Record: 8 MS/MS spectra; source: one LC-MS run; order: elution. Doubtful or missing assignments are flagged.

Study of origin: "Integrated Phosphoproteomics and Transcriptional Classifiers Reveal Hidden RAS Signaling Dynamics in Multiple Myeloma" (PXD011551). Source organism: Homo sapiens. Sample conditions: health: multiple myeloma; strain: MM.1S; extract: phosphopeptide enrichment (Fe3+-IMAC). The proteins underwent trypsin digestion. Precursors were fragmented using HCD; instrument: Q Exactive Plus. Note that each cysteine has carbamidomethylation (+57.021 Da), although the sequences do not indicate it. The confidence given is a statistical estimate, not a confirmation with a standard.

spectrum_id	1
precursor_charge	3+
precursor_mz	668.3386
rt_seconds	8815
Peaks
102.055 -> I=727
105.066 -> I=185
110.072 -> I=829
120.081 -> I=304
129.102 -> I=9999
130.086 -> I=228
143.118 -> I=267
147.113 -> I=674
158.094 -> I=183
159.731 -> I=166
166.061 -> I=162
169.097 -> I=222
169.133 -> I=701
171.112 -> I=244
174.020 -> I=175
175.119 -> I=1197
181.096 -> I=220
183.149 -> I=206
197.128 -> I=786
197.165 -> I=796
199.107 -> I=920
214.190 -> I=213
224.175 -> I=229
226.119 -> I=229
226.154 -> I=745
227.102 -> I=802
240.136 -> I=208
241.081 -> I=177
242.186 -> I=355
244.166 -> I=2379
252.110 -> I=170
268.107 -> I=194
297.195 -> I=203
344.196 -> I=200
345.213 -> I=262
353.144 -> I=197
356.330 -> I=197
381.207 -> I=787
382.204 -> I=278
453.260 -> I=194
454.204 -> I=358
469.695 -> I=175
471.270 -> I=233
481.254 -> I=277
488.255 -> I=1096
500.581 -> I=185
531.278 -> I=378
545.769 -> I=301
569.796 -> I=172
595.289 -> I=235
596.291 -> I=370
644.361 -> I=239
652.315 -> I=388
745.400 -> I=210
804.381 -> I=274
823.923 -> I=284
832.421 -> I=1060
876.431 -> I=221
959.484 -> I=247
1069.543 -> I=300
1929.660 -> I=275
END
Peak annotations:
y1 +K	147.113
y2 +P	244.166
y3 +T	345.213
y5 +GE	531.278
y6 +L	644.361
b2 +KI	242.186
y1-H2O	129.102
y1-NH3	130.086
y2-H2O	226.154
y11-H3PO4	1069.543
y16-H3PO4 2+	832.421
b2-H2O	224.175
a2	214.190
int PVF	344.196
int PVFH	481.254
int PVFHNG	652.315
Imm-E	102.055
Imm-H	110.072
Imm-F	120.081
Leading candidate: KIPVFHNGST[+79.9663]PTLGETPK, moderate; or KIPVFHNGS[+79.9663]TPTLGETPK, very low
Protein match: Sodium bicarbonate cotransporter 3 (SLC4A7, Q9Y6M7)
Neutral mass: 2001.994 Da

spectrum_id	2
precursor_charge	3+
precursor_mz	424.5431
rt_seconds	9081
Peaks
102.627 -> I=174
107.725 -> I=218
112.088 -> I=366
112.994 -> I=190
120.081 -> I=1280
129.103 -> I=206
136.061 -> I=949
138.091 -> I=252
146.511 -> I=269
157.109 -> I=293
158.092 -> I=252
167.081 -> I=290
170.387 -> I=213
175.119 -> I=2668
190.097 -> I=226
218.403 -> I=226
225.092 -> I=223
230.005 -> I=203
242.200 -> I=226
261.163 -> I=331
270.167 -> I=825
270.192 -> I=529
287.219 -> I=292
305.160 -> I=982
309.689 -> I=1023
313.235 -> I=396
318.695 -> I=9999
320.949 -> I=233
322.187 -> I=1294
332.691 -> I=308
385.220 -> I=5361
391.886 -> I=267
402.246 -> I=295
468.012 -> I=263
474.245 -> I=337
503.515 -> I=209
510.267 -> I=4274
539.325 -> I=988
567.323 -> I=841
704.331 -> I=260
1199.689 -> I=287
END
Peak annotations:
y1 +R	175.119
y2 +F	322.187
y4 +ST	510.267
b2 +RI	270.192
b3 +D	385.220
y1-H2O	157.109
y1-NH3	158.092
y2-NH3	305.160
b5-H3PO4	567.323
b6-H3PO4 2+	332.691
a2	242.200
precursor-H3PO4 3+	391.886
Imm-R-NH3	112.088
Imm-F	120.081
Leading candidate: RIDIS[+79.9663]PSTFR, very high
Mods: phosphorylation on S5
Protein match: Thyroid hormone receptor-associated protein 3 (THRAP3, Q9Y2W1)
Neutral mass: 1270.607 Da
Order not fixed by the main ion series: R1-I2, I4-P6, S7-T8

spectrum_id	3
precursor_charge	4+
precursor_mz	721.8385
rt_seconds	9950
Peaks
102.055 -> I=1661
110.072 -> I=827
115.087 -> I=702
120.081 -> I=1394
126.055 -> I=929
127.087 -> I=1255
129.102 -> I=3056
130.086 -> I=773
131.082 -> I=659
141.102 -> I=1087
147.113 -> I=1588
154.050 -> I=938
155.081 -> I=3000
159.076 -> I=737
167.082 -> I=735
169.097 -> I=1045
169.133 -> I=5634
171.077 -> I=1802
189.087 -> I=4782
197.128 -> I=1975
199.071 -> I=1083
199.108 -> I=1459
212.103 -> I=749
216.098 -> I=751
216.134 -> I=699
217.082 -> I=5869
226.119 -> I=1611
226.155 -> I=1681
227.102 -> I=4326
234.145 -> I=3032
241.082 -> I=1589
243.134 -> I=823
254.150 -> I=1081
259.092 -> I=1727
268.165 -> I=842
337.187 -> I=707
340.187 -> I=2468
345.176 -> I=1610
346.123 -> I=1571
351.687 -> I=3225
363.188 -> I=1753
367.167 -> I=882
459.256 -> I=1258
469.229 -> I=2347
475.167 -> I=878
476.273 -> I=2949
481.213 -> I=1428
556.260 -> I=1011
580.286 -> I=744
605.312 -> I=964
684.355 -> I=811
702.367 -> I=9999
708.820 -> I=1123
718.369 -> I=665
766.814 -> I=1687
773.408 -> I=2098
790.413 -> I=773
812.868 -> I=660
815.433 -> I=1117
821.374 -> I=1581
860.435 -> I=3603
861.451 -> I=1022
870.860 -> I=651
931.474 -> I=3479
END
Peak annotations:
y1 +K	147.113
y2 +S	234.145
y3 +E	363.188
y4 +L	476.273
y5 +E	605.312
y6 +P	702.367
y6 2+	351.687
y7 +A	773.408
y8 +S	860.435
y9 +A	931.474
b2 +SE	217.082
b3 +E	346.123
b4 +E	475.167
b13 2+	766.814
y1-H2O	129.102
y1-NH3	130.086
y2-H2O	216.134
y3-H2O	345.176
y6-H2O	684.355
b2-H2O	199.071
b16-NH3 2+	870.860
a2	189.087
int GP-CO	127.087
int AS-CO	131.082
int PA-CO	141.102
int GP	155.081
int AS	159.076
int PA	169.097
int PV-CO	169.133
int PV	197.128
int PE-CO	199.108
int NP	212.103
int PAG	226.119
int PE	227.102
int EE-H2O	241.082
int EL	243.134
int GPV	254.150
int EE	259.092
int PVA	268.165
int PEL	340.187
int PELE	469.229
int THQN	481.213
int PELES	556.260
Imm-E	102.055
Imm-H	110.072
Leading candidate: SEEETS[+79.9663]PLVTHQNPAGPVASAPELESK, moderate; or SEEET[+79.9663]SPLVTHQNPAGPVASAPELESK, very low; or SEEETSPLVT[+79.9663]HQNPAGPVASAPELESK, very low
Protein match: Neutral amino acid transporter A (SLC1A4, P43007)
Neutral mass: 2883.325 Da

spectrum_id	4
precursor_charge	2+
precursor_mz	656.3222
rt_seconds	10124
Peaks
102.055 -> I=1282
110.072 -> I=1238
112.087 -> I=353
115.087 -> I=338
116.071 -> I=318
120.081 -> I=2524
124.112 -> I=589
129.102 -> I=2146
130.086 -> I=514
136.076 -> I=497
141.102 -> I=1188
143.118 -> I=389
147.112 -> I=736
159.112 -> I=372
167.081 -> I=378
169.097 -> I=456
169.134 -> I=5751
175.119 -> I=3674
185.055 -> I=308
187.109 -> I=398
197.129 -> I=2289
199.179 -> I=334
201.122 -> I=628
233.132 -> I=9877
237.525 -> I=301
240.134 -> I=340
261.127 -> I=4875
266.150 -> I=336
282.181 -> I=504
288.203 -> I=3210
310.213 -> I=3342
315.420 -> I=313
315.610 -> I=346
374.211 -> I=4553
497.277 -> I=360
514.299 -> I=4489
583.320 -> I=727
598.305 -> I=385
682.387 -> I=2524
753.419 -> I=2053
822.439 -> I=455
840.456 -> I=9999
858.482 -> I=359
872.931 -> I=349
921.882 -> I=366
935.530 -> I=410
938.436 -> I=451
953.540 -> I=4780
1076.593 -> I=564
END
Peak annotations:
y1 +R	175.119
y2 +I	288.203
y4 +PE	514.299
y8	938.436
b2 +M[+15.9949]L	261.127
b3 +I	374.211
y4-NH3	497.277
y5-H3PO4	583.320
y6-H3PO4	682.387
y7-H3PO4	753.419
y8-H3PO4	840.456
y9-H3PO4	953.540
b2-CH4SO	197.129
b3-CH4SO	310.213
a2	233.132
int IS	201.122
Imm-E	102.055
Imm-R-NH3	112.087
Leading candidate: M[+15.9949]LISAVS[+79.9663]PEIR, very high
Mods: oxidation on M1 and phosphorylation on S7
Protein match: Transcription factor E2F8 (E2F8, A0AVK6)
Neutral mass: 1310.630 Da
Order not fixed by the main ion series: M1-L2, S4-S7, P8-E9

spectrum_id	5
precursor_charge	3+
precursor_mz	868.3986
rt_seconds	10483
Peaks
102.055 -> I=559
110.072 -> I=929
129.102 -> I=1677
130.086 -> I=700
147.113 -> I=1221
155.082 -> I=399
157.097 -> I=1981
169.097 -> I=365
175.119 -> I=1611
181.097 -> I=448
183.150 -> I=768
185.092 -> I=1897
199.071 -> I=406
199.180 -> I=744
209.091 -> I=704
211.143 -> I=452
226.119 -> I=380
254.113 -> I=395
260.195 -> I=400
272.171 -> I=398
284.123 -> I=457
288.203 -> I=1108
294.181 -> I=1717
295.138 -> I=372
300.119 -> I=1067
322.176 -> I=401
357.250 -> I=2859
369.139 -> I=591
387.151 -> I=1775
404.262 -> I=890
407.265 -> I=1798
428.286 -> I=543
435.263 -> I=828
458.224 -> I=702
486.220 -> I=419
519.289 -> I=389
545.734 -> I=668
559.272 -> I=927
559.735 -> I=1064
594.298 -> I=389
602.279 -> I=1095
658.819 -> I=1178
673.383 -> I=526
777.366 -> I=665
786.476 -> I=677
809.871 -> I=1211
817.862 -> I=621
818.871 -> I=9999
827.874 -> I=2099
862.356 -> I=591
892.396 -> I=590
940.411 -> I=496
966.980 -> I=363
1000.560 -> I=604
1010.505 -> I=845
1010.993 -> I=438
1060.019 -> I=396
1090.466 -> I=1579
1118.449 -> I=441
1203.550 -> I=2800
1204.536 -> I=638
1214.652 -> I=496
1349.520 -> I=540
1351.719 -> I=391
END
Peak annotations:
y1 +K	147.113
y2 +L	260.195
y3 +P	357.250
y4 +A	428.286
y7 +GST	673.383
y8 +L	786.476
y10 +VD	1000.560
y12 +DV	1214.652
y13 +H	1351.719
b2 +SP	185.092
b4 +SD	387.151
b5 +V	486.220
y1-H2O	129.102
y1-NH3	130.086
y19-H3PO4 2+	966.980
y20-H3PO4 2+	1010.505
y21-H3PO4 2+	1060.019
b3-H2O	254.113
b4-H2O	369.139
a2	157.097
a5	458.224
int PSD	300.119
Imm-E	102.055
Imm-H	110.072
Leading candidate: SPSDVSASES[+79.9663]PQHDVVDLGSTAPLK, moderate; or SPSDVSAS[+79.9663]ESPQHDVVDLGSTAPLK, very low
Protein match: Transmembrane protein 102 (TMEM102, Q8N9M5)
Neutral mass: 2602.174 Da

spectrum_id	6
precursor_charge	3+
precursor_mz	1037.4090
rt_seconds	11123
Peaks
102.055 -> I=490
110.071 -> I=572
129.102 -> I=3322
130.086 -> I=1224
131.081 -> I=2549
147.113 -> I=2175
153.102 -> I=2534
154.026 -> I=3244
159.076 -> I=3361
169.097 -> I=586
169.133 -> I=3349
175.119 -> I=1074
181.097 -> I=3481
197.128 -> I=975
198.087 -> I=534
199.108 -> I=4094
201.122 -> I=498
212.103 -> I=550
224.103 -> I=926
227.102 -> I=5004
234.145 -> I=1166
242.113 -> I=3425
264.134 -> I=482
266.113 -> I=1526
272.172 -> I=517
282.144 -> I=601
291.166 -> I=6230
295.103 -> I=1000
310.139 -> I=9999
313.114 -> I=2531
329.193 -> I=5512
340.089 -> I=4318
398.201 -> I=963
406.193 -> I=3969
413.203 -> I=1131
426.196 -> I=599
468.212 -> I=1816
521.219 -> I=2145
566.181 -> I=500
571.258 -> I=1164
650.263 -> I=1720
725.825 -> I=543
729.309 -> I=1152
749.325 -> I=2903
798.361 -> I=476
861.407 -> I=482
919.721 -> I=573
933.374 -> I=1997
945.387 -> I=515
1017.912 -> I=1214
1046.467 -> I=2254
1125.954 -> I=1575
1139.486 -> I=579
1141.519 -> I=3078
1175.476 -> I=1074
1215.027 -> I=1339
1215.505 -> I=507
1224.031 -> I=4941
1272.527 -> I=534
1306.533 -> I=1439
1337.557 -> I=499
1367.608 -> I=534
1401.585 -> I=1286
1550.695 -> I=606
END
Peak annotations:
y1 +K	147.113
y2 +S	234.145
y3 +G	291.166
y4 +D	406.193
y5 +D	521.219
y6 +E	650.263
y7 +V	749.325
b2 +SA	159.076
b3 +T[+79.9663]	340.089
b5 +PE	566.181
y1-H2O	129.102
y1-NH3	130.086
y9-H3PO4	933.374
y10-H3PO4	1046.467
y12-H3PO4	1306.533
y22-H3PO4 2+	1224.031
b3-H3PO4	242.113
b5-H3PO4	468.212
a2	131.081
int PV-CO	169.133
int PV	197.128
int PE-CO	199.108
int VT	201.122
int PE	227.102
int PVTD	413.203
Imm-E	102.055
Leading candidate: SAT[+79.9663]PEPVTDNRDVEDMELS[+79.9663]DVEDDGSK, high
Mods: phosphorylation on T3 and phosphorylation on S19
Protein match: Regulation of nuclear pre-mRNA domain-containing protein 2 (RPRD2, Q5VT52)
Neutral mass: 3109.205 Da
Order not fixed by the main ion series: S1-A2, P4-E5, P6-D20

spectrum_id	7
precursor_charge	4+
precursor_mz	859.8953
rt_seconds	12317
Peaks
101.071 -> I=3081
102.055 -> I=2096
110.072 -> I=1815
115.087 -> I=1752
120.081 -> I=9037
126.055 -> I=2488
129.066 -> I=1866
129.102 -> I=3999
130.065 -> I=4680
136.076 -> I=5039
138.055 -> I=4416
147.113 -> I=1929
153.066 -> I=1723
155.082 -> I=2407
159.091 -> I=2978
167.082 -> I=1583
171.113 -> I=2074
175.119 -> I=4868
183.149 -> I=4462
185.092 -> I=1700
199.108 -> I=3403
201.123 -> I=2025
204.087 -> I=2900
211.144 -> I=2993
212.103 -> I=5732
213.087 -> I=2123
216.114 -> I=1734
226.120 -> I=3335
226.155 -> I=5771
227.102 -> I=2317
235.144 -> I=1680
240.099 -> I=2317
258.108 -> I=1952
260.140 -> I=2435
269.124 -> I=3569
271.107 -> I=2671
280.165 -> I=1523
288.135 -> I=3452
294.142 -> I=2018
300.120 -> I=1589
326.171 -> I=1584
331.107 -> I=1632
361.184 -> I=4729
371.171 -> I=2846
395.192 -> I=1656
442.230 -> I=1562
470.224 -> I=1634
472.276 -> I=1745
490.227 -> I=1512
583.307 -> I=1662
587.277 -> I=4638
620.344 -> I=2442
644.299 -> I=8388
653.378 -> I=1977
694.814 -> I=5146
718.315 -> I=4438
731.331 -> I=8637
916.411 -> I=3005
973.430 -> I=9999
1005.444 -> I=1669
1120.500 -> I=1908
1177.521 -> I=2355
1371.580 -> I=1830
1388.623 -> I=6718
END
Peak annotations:
y1 +R	175.119
y3 +GE	361.184
y4 +E	490.227
y5 +P	587.277
y5 2+	294.142
y6 +G	644.299
y7 +S	731.331
y9 +GQ	916.411
y10 +G	973.430
y11 +F	1120.500
y12 +G	1177.521
y14 +PN	1388.623
y14 2+	694.814
b2 +WT	288.135
b8	1005.444
y14-NH3	1371.580
a2	260.140
int GP	155.082
int GL	171.113
int PL-CO	183.149
int DP-CO	185.092
int TP	199.108
int LS	201.123
int PL	211.144
int PN	212.103
int DP	213.087
int PK	226.155
int PE	227.102
int PNG	269.124
int PDS	300.120
int PLD	326.171
int PDSGL	470.224
int PDSGLL	583.307
int PKS[+79.9663]PLD	718.315
Imm-Q	101.071
Imm-E	102.055
Imm-F	120.081
Imm-W	159.091
Leading candidate: WTPKS[+79.9663]PLDPDSGLLSCTLPNGFGGQSGPEGER, high
Mods: phosphorylation on S5
Protein match: Sentrin-specific protease 3 (SENP3, Q9H4L4)
Neutral mass: 3435.552 Da
Order not fixed by the main ion series: W1-T2, P3-D8, P9-L18, P19-N20, G24-Q25, G30-E31

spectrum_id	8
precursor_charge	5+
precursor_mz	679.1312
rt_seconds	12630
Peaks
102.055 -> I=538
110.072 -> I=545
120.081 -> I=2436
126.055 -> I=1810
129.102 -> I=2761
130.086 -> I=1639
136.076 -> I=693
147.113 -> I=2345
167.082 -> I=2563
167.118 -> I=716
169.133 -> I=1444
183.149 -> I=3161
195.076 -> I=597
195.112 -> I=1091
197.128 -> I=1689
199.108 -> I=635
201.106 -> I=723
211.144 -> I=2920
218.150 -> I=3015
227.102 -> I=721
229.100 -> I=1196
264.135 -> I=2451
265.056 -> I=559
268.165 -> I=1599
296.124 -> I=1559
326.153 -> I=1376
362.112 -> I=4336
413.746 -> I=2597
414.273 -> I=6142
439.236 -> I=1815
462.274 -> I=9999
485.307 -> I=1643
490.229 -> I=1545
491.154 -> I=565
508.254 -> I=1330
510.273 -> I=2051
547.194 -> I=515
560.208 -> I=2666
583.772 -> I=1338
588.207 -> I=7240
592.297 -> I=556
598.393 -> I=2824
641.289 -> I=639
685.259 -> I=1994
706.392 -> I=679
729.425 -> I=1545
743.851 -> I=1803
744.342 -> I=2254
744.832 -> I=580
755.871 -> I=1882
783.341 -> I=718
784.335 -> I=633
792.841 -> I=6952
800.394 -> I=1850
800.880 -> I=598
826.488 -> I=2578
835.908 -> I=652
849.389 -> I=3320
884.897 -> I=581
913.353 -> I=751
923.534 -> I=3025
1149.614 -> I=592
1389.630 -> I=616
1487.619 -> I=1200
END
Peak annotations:
y1 +K	147.113
y2 +A	218.150
y4 +PV	414.273
y5 +A	485.307
y6 +L	598.393
y7 +M	729.425
y8 +P	826.488
y8 2+	413.746
y9 +P	923.534
y9 2+	462.274
y11 +PE	1149.614
y14 2+ +PPS[+79.9663]	755.871
b2 +IP	211.144
b4 +PM	439.236
b15 2+	849.389
y1-H2O	129.102
y1-NH3	130.086
b15-H3PO4 2+	800.394
a2	183.149
int PP-CO	167.118
int PV-CO	169.133
int PP	195.112
int PV	197.128
int PE-CO	199.108
int PM-CO	201.106
int PE	227.102
int PM	229.100
int S[+79.9663]P	265.056
int APV	268.165
int PPM	326.153
int PPS[+79.9663]	362.112
int PS[+79.9663]PE	491.154
int PPMLA	510.273
int PPS[+79.9663]PE	588.207
int PPS[+79.9663]PEP	685.259
Imm-E	102.055
Imm-H	110.072
Leading candidate: IPPMLS[+79.9663]PVHVQDSTDLAPPS[+79.9663]PEPPMLAPVAK, moderate; or IPPMLSPVHVQDS[+79.9663]TDLAPPS[+79.9663]PEPPMLAPVAK, very low
Protein match: Transcription initiation factor TFIID subunit 3 (TAF3, Q5VWG9)
Neutral mass: 3390.620 Da